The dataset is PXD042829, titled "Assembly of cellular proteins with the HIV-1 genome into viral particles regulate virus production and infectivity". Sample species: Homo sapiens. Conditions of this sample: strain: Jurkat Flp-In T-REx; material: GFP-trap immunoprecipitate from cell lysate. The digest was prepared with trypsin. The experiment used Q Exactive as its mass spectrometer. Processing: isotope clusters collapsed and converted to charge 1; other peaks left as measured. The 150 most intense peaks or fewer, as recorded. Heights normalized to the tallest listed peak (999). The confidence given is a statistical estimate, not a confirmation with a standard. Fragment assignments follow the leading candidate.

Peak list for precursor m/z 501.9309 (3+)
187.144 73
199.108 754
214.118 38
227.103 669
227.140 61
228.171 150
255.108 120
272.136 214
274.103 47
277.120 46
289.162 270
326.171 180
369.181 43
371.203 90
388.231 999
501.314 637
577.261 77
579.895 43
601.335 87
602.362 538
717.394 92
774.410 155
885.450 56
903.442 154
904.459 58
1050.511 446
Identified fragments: y2+ 289.162, y3+ 388.231, y5+ 602.362, y6+ 717.394, y7+ 774.410, b2+ 227.103, b3+ 326.171, b5+ 601.335, y2-NH3+ 272.136, y3-NH3+ 371.203, y8-H2O+ 885.450, a2+ 199.108, int. VN 214.118, int. VK 228.171, int. GDT 274.103, int. FE 277.120
Possible peptides:
1) [Delta:H(2)C(2)]-AEVKFEGDTLVNR [probable]
Modifications: an acetaldehyde adduct on the N-terminus; Calculated mass: 1502.7729 Da; Bonds covered: 8 of 12; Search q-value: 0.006; Source protein: Green fluorescent protein (GFP, P42212); Taxon: Aequorea victoria; Measured neutral mass: 1502.771 Da